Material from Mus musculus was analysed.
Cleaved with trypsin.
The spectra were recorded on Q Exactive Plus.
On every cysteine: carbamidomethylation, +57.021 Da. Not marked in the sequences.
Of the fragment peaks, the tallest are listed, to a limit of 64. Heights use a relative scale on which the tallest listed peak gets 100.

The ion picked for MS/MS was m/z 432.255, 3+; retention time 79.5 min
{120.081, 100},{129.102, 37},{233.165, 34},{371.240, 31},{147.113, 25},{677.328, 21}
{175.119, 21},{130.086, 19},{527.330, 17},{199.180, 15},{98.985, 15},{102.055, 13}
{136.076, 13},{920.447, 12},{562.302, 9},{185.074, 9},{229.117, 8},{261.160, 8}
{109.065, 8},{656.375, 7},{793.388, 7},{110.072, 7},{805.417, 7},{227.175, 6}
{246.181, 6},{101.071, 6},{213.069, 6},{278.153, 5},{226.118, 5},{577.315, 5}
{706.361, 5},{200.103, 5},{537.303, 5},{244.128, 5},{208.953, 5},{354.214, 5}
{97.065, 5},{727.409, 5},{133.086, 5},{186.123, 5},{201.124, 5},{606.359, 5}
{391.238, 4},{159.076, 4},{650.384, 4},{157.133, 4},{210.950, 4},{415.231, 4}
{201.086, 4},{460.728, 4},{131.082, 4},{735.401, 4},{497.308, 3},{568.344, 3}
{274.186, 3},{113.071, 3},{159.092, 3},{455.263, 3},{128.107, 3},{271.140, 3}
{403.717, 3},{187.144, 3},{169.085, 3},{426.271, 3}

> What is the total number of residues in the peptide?
13 residues long.

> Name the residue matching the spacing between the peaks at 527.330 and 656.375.
Between the peaks lies a gap of 129.045, matching glutamate (E), for which the residue mass is 129.043.

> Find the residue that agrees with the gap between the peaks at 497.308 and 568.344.
Observed 71.036, residue mass 71.037, matched to alanine (A).

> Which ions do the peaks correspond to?
175.12 (y1 +R), 274.19 (y2 +V), 371.24 (y3 +P), 186.12 (y3(2+)), 527.33 (y5 +GV), 656.38 (y6 +E), 727.41 (y7 +A), 227.18 (b2 +IL), 426.27 (b4 +AQ), 497.31 (b5 +A), 568.34 (b6 +A), 354.21 (y3-NH3), 199.18 (a2), 271.14 (internal AQA), 101.07 (Q immonium), 102.06 (E immonium)

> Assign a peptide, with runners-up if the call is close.
ILAQAAAEGVPVR
Certainty: confident, 99%